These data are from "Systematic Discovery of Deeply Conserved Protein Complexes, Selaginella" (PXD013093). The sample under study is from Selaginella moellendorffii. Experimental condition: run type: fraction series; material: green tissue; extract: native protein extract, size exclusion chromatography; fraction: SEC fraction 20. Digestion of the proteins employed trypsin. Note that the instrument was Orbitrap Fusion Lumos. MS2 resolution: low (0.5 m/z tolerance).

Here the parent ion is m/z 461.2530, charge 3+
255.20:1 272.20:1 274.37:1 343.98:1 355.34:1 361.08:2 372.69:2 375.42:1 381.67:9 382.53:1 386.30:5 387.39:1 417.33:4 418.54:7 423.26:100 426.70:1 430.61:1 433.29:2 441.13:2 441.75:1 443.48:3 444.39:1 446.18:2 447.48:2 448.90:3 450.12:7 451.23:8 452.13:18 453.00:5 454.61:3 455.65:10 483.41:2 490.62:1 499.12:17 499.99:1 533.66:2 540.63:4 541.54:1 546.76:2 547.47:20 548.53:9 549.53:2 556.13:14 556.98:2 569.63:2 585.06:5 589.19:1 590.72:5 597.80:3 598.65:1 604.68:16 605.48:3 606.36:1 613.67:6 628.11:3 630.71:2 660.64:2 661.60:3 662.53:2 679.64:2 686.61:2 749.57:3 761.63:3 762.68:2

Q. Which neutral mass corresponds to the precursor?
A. In daltons, 1380.737, from (m/z − 1.00728) × 3.

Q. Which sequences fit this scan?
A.
- DRNPPVRPFQR (prob. 99%)

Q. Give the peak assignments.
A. {"y4": 547.47, "y8(2+)": 499.12, "y9(2+)": 556.13, "y10(3+)": 423.26, "b3": 386.30, "b7(2+)": 418.54, "b9(2+)": 540.63, "b10(2+)": 604.68, "y3-17": 433.29, "p-18(3+)": 455.65, "b3+i": 387.39, "y4+i": 548.53}

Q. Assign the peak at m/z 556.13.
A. The ion y9(2+) gives the peak at m/z 556.13; it corresponds to the last 9 residues (NPPVRPFQR), charge 2+.

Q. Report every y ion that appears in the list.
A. y4, y8, y9 and y10.